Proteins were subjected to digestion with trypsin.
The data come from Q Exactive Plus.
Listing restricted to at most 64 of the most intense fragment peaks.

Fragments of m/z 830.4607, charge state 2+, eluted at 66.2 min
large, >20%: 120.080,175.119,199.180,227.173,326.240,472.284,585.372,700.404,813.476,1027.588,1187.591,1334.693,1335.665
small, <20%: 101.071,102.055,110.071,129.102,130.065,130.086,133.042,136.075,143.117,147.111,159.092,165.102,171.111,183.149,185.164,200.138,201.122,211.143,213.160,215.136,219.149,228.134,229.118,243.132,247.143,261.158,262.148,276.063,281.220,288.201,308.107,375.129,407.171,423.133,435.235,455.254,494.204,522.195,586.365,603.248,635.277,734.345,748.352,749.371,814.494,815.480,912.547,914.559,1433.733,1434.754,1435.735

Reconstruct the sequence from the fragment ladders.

The precursor has m/z 830.4607 and charge 2+, which gives a neutral mass of 1658.907 Da.

The y-ion series, read from the C-terminus, with a start of 19.018 (water plus a proton):
y1 175.119: +156.101 = R
y2 262.148: +87.029 = S
y4 472.284: +210.136 = tentatively L/I + P, order unknown
y5 585.372: +113.088 = L/I
y6 700.404: +115.032 = D
y7 813.476: +113.072 = L/I
y8 912.547: +99.071 = V
y9 1027.588: +115.041 = D
y11 1334.693: +307.105 = tentatively C(+57.02) + F, order unknown
What remains between the final y ion and the whole peptide (MH+)? 325.22 = an unread stretch

b ions, from the N-terminus, starting at a proton (1.007):
b2 227.173: +226.166 = possibly L/I + L/I
b3 326.240: +99.067 = V
b ion 748.352: +422.112 = an unread stretch

Sequence with mass gaps: <gap 226.166>V<gap 307.105>DVLDL<gap 210.136>SR. Mass does not tell L from I, so L stands for either.

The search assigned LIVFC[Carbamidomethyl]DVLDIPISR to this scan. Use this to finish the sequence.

226.166: LI, 226.168 by calculation
307.105: FC[Carbamidomethyl], 307.099 by calculation
210.136: PI, 210.137 by calculation
Its calculated mass is 1658.907 Da, and the precursor gives 1658.907.

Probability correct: 99%
Peak labels:
120.080 imm F
133.042 imm C(cam)
175.119 y1
183.149 IP-CO internal
185.164 IV-CO internal
199.180 a2
201.122 IS internal
211.143 IP internal
213.160 IV internal
219.149 VF-CO internal
227.173 b2
229.118 LD internal
247.143 VF internal
262.148 y2
276.063 C[Carbamidomethyl]D internal
308.107 FC[Carbamidomethyl] internal
326.240 b3
375.129 C[Carbamidomethyl]DV internal
407.171 VFC[Carbamidomethyl] internal
423.133 FC[Carbamidomethyl]D internal
455.254 y4-NH3
472.284 y4
522.195 VFC[Carbamidomethyl]D internal
585.372 y5
700.404 y6
748.352 b6
813.476 y7
912.547 y8
1027.588 y9
1187.591 y10
1334.693 y11
1433.733 y12